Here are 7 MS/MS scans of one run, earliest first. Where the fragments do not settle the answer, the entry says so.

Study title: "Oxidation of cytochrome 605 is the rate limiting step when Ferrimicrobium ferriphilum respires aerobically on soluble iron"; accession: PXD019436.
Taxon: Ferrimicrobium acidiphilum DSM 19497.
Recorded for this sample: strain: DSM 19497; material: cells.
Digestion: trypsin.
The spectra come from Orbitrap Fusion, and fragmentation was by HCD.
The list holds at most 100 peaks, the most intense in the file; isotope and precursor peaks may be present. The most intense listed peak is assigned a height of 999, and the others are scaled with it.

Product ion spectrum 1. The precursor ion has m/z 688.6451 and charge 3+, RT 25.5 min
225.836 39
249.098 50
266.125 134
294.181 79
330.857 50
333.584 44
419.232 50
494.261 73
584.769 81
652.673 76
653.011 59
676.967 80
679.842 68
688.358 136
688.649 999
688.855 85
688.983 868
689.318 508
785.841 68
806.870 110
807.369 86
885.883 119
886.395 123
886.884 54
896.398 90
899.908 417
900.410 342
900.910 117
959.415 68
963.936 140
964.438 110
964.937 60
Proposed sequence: HQWGYRPQN[Deamidated]GETDAEFK (prob. 85%); alternatively HQWGYRPQ[Deamidated]NGETDAEFK (prob. 5%)
Explained intensity: 84%
Annotation under the best match: 249.10 b2-NH3, 266.13 b2, 294.18 y2, 494.26 y4, 584.77 b9^2, 688.65 prec^3, 688.98 prec^3 iso1, 689.32 prec^3 iso2, 785.84 b13^2, 806.87 y14^2, 807.37 y14^2 iso1, 885.88 b15^2, 896.40 y8, 899.91 y15^2, 900.41 y15^2 iso1, 900.91 y15^2 iso2, 959.42 b16^2, 963.94 y16^2, 964.44 y16^2 iso1, 964.94 y16^2 iso2

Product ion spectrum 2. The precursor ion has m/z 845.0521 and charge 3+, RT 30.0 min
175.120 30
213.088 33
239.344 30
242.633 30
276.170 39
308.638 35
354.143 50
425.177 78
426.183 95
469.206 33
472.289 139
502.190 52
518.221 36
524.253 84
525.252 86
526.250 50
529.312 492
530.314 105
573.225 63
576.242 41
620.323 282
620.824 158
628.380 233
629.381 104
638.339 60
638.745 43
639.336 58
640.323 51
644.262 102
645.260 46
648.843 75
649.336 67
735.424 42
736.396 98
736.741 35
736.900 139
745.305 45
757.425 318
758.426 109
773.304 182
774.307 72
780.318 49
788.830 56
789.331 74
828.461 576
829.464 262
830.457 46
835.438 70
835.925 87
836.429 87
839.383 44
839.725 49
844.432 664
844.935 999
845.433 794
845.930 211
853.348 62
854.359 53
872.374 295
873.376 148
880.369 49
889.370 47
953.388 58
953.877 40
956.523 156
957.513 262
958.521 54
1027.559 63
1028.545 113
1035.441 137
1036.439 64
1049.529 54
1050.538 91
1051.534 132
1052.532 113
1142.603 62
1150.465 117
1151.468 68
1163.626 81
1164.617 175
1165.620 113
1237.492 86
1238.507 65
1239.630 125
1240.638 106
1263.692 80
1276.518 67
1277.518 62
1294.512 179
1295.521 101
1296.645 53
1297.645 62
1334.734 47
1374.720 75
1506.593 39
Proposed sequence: GC[Carbamidomethyl]HFAAEVYDSGPNAQ[Deamidated]AEVGPVTR (prob. 60%); alternatively GC[Carbamidomethyl]HFAAEVYDSGPN[Deamidated]AQAEVGPVTR (prob. 35%)
Annotation under the best match: 175.12 y1, 276.17 y2, 472.29 y4, 502.19 b4, 518.22 b9^2, 529.31 y5, 530.31 y5 iso1, 573.23 b5, 620.32 y12^2, 620.82 y12^2 iso1, 628.38 y6, 629.38 y6 iso1, 638.75 b12-H2O^2, 640.32 y13-NH3^2, 644.26 b6, 645.26 b6 iso1, 648.84 y13^2, 745.31 a7, 757.43 y7, 758.43 y7 iso1, 773.30 b7, 774.31 b7 iso1, 780.32 b15-NH3^2, 788.83 b15^2, 789.33 b15^2 iso1, 828.46 y8, 829.46 y8 iso1, 839.38 prec-NH3^3, 839.73 prec-NH3^3 iso1, 853.35 b16^2, 872.37 b8, 873.38 b8 iso1, 880.37 b17-NH3^2, 953.39 b18^2, 957.51 y9, 958.52 y9 iso1, 1028.55 y10, 1035.44 b9, 1036.44 b9 iso1, 1142.60 y11, 1150.47 b10, 1151.47 b10 iso1, 1237.49 b11, 1239.63 y12, 1240.64 y12 iso1, 1276.52 b12-H2O, 1277.52 b12-H2O iso1, 1294.51 b12, 1295.52 b12 iso1, 1296.65 y13, 1297.65 y13 iso1

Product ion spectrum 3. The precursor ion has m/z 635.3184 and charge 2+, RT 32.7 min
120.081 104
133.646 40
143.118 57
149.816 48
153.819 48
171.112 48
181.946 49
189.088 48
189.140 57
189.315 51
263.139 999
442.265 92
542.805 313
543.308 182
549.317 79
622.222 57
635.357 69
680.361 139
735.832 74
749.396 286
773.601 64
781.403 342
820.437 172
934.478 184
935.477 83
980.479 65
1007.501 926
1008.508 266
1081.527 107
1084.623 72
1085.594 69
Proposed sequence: VAGIAHMTPEPF (prob. 85%)
Explained intensity: 59%
Annotation: 120.08 F immonium, 143.12 a2, 171.11 b2, 263.14 y2, 549.32 b6, 680.36 b7, 781.40 b8, 1007.50 b10, 1008.51 b10 iso1, 1081.53 y10-H2O

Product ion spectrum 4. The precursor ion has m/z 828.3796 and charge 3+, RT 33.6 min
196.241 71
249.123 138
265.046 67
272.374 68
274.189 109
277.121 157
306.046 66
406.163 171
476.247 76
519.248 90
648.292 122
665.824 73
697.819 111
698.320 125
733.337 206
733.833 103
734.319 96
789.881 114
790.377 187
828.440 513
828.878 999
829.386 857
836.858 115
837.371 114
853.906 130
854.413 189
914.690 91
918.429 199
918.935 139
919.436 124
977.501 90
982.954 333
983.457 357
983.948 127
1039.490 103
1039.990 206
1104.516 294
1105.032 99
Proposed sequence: FQ[Deamidated]ELEEQLAAM[Oxidation]EAEGAKDSDVR (prob. 90%)
Explained intensity: 48%
Annotation: 249.12 a2, 274.19 y2, 277.12 b2, 406.16 b3, 476.25 y4, 519.25 b4, 648.29 b5, 697.82 y13^2, 698.32 y13^2 iso1, 733.34 y14^2, 733.83 y14^2 iso1, 789.88 y15^2, 790.38 y15^2 iso1, 853.91 y16^2, 854.41 y16^2 iso1, 918.43 y17^2, 918.94 y17^2 iso1, 919.44 y17^2 iso2, 982.95 y18^2, 983.46 y18^2 iso1, 1039.49 y19^2, 1039.99 y19^2 iso1

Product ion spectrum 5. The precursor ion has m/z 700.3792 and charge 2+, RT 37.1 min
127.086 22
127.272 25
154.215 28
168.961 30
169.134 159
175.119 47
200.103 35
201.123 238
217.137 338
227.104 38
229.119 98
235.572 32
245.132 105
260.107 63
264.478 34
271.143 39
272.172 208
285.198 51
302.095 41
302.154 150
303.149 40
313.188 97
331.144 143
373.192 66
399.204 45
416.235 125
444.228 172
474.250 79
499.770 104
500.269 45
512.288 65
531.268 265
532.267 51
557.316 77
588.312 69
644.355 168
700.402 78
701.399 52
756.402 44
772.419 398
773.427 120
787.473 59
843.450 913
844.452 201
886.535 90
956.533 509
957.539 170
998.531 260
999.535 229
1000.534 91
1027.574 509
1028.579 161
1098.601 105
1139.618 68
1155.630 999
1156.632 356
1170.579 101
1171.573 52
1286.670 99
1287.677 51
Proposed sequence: IMGAAIAQLGW[Oxidation]PR (prob. 85%)
Explained intensity: 75%
Annotation: 175.12 y1, 200.10 internal AQ, 217.14 a2, 245.13 b2, 260.11 internal MGA, 272.17 y2, 302.15 b3, 313.19 internal IAQ, 331.14 internal MGAA, 373.19 b4, 416.24 a5, 444.23 b5, 474.25 y3, 531.27 y4, 532.27 y4 iso1, 557.32 b6, 644.36 y5, 756.40 b8, 772.42 y6, 773.43 y6 iso1, 843.45 y7, 844.45 y7 iso1, 956.53 y8, 957.54 y8 iso1, 1027.57 y9, 1028.58 y9 iso1, 1098.60 y10, 1155.63 y11, 1156.63 y11 iso1, 1286.67 y12, 1287.68 y12 iso1

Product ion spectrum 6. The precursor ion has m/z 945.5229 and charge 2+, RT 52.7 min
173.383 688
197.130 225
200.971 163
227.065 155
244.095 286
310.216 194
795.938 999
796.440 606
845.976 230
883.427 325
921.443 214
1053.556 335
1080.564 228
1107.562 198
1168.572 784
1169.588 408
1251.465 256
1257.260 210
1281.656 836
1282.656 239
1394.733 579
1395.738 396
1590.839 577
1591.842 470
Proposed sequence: LSVPVLIDGLYVMSLDR (prob. 90%)
Explained intensity: 68%
Annotation: 197.13 internal VP, 310.22 internal PVL, 795.94 y14^2, 796.44 y14^2 iso1, 883.43 y7, 1053.56 y9, 1168.57 y10, 1281.66 y11, 1282.66 y11 iso1, 1394.73 y12, 1395.74 y12 iso1, 1590.84 y14, 1591.84 y14 iso1

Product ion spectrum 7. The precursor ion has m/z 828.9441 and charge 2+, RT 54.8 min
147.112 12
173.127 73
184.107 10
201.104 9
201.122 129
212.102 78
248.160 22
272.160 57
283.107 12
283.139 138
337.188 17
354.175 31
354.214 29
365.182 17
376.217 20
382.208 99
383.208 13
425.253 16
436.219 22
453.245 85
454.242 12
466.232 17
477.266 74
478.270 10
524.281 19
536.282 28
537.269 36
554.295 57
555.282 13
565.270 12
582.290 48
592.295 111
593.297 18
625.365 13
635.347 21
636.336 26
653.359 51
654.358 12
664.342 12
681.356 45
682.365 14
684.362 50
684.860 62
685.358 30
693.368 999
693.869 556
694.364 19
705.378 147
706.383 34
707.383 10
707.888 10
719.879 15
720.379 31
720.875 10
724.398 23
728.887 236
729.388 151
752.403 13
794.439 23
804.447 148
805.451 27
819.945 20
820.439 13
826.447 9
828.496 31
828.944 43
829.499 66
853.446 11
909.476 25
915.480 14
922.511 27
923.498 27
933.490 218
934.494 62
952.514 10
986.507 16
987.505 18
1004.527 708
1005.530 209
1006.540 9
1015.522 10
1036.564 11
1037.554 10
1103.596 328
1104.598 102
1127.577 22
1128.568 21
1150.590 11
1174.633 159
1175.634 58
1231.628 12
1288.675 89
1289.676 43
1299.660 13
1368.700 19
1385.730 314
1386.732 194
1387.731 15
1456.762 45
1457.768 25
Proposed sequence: SLAPNAVAEVIDTQTK (prob. 99%)
Explained intensity: 91%
Annotation: 147.11 y1, 173.13 a2, 184.11 internal PN-CO, 201.12 b2, 212.10 internal PN, 248.16 y2, 272.16 b3, 283.14 internal APN, 354.18 internal APNA, 376.22 y3, 382.21 internal PNAV, 383.21 internal PNAV iso1, 453.25 internal PNAVA, 466.23 b5-NH3, 477.27 y4, 478.27 y4 iso1, 536.28 b6-H2O, 537.27 b6-NH3, 554.30 b6, 582.29 internal PNAVAE, 592.30 y5, 593.30 y5 iso1, 625.37 a7, 635.35 b7-H2O, 636.34 b7-NH3, 653.36 b7, 654.36 b7 iso1, 684.36 y13-H2O^2, 684.86 y13-NH3^2, 685.36 y13-NH3^2 iso1, 693.37 y13^2, 693.87 y13^2 iso1, 705.38 y6, 706.38 y6 iso1, 707.38 y6 iso2, 719.88 y14-H2O^2, 720.38 y14-NH3^2, 720.88 y14-NH3^2 iso1, 724.40 b8, 728.89 y14^2, 729.39 y14^2 iso1, 804.45 y7, 805.45 y7 iso1, 819.95 prec-H2O^2, 828.94 prec^2, 853.45 b9, 915.48 y8-H2O, 933.49 y8, 934.49 y8 iso1, 952.51 b10, 986.51 y9-H2O, 987.51 y9-NH3, 1004.53 y9, 1005.53 y9 iso1, 1006.54 y9 iso2, 1103.60 y10, 1104.60 y10 iso1, 1174.63 y11, 1175.63 y11 iso1, 1288.68 y12, 1289.68 y12 iso1, 1368.70 y13-NH3, 1385.73 y13, 1386.73 y13 iso1, 1387.73 y13 iso2, 1456.76 y14, 1457.77 y14 iso1